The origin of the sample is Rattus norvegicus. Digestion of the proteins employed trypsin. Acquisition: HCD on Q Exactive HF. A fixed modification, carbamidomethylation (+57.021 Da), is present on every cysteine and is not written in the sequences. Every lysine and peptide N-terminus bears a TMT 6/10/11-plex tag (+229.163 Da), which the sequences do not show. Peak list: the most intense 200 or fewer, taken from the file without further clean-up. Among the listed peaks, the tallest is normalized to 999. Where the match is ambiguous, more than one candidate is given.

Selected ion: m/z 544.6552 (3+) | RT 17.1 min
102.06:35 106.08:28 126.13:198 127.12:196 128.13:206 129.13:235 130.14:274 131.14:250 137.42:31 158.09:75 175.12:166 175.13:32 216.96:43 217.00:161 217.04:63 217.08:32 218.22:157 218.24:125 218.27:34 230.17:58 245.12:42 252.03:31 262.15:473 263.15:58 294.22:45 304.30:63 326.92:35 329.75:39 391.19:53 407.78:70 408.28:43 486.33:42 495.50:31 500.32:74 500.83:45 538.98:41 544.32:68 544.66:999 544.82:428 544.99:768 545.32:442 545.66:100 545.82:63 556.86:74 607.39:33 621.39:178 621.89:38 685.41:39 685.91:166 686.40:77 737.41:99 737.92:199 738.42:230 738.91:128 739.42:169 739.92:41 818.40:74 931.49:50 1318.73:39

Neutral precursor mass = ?
(m/z − 1.00728) × 3 = 1630.944 Da.

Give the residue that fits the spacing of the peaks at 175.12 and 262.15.
gap=87.03; residue=serine (S); residue mass=87.03

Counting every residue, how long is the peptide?
Residues: 11.

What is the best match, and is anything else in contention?
KVQGGALEESR
Probability: 99%

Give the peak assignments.
544.66	precursor(3+)
544.99	precursor(3+) 13C
262.15	y2
545.32	precursor(3+) 13C2
130.14	tag reporter
131.14	tag reporter
129.13	tag reporter
128.13	tag reporter
126.13	tag reporter
127.12	tag reporter
621.39	b8(2+)
175.12	y1
685.91	b9(2+)
545.66	precursor(3+) 13C3
158.09	y1-NH3
556.86	b7(2+)
500.32	b6(2+)
818.40	y8
407.78	b3(2+)
263.15	y2 13C
230.17	whole tag
391.19	y3
500.83	b6(2+) 13C
294.22	b1(2+)
245.12	y2-NH3
538.98	precursor-NH3(3+)
621.89	b8(2+) 13C
102.06	E immonium

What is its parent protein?
T-complex protein 1 subunit eta (Cct7, A0A8I6AR12), residues 199 to 209; the same sequence is also encoded elsewhere (other genes: 1).

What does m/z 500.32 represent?
The ion at m/z 500.32 is b6(2+), corresponding to the first 6 residues (KVQGGA), charge 2+.

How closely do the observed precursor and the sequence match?
Taking 544.6542 as the calculated m/z, the error equals +1.8 ppm.